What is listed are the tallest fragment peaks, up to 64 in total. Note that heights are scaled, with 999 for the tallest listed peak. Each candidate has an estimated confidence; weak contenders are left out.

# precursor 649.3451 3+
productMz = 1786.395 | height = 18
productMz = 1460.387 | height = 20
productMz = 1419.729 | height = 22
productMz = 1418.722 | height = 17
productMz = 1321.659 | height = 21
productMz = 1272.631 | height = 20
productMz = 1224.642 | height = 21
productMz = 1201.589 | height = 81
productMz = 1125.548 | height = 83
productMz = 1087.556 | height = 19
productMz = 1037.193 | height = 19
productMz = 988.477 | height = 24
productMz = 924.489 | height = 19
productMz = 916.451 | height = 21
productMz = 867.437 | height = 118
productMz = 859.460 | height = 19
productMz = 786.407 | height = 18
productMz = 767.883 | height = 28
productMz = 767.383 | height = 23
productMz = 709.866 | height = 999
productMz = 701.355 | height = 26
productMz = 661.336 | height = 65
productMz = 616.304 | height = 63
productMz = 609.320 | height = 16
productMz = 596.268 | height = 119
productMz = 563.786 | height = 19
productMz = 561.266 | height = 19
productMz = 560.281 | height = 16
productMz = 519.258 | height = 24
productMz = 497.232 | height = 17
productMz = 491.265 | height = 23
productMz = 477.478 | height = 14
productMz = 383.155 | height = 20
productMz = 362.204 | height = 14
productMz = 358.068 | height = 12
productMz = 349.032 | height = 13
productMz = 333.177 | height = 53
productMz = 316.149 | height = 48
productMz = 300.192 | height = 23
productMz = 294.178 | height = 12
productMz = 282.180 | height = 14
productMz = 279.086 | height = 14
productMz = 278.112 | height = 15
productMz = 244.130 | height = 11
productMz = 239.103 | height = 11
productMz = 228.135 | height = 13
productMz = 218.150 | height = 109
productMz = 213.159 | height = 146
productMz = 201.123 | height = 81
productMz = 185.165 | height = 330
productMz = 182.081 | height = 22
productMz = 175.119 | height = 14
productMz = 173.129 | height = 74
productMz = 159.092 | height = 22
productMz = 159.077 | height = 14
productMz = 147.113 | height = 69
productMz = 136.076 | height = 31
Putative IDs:
* VLSIDPPVHEVEQGIDAK, secure, 99%
Elemental formula: C86H140N22O29
Error: -1.1 ppm
Matched intensity: 73%
Bonds covered: 12 of 17
Ions assigned:
147.113  y1
218.150  y2
333.177  y3
859.460  y8
988.477  y9
1125.548  y10
1224.642  y11
1321.659  y12
661.336  y12^2+
1418.722  y13
709.866  y13^2+
767.383  y14^2+
867.437  y16^2+
213.159  b2
300.192  b3
201.123  y2-17
316.149  y3-17
701.355  y13-17^2+
282.180  b3-18
185.165  a2
560.281  internal-PPVHE
767.883  y14^2+ iso1
1419.729  y13 iso1

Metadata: Sample origin: Homo sapiens. Sample details: run type: fraction series; strain: Hep3B; material: cells; health: hepatocellular carcinoma; method: Q Exactive, data-dependent LC-MS/MS; fraction: fraction 1. Peptide fragmentation: HCD.